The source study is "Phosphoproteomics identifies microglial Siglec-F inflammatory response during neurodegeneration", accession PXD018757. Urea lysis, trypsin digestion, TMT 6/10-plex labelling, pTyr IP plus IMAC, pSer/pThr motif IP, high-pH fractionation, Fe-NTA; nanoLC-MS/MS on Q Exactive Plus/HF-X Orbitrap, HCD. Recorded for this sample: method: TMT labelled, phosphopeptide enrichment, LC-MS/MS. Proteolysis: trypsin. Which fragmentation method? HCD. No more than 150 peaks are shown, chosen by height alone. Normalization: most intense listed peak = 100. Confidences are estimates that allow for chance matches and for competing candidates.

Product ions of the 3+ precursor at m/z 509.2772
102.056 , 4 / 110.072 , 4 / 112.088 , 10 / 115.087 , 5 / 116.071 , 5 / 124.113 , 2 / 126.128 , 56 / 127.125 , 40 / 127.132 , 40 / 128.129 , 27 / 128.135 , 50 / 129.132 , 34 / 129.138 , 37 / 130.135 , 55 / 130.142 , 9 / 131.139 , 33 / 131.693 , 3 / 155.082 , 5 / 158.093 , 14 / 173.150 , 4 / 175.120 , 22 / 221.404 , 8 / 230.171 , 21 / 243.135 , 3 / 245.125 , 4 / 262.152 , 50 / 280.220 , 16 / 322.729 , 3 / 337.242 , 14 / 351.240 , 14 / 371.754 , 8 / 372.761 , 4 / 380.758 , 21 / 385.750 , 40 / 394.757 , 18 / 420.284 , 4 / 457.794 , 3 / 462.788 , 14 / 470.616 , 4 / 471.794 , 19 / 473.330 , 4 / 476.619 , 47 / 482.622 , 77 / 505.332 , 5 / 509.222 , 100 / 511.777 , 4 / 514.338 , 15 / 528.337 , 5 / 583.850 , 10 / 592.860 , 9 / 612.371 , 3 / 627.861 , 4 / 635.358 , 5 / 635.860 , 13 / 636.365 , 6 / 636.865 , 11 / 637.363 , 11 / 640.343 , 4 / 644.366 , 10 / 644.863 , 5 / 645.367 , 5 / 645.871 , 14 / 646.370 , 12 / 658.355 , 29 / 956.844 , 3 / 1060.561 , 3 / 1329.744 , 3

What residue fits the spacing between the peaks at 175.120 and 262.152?
Taking the difference yields 87.032, in agreement with serine (S), residue mass 87.032.

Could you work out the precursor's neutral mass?
(m/z − 1.00728) × 3 = 1524.810 Da.

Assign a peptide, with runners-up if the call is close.
(tmt)-K(tmt)GGS(ph)PGLESR
Confidence: 0.99

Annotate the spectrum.
- imm(E), 102.056
- imm(R-NH3), 112.088
- reporter, 126.128
- reporter, 127.125
- reporter, 127.132
- reporter, 128.129
- reporter, 128.135
- reporter, 129.132
- reporter, 129.138
- reporter, 130.135
- reporter, 130.142
- reporter, 131.139
- PG internal, 155.082
- y1-NH3, 158.093
- y1, 175.120
- whole tag, 230.171
- LE internal, 243.135
- y2-NH3, 245.125
- y2, 262.152
- b2++, 322.729
- b3++, 351.240
- b4-H3PO4++, 385.750
- b6-H3PO4++, 462.788
- p-H3PO4+++, 476.619
- b6++, 511.777
- b8-H3PO4++, 583.850
- y6-H2O, 640.343
- y6, 658.355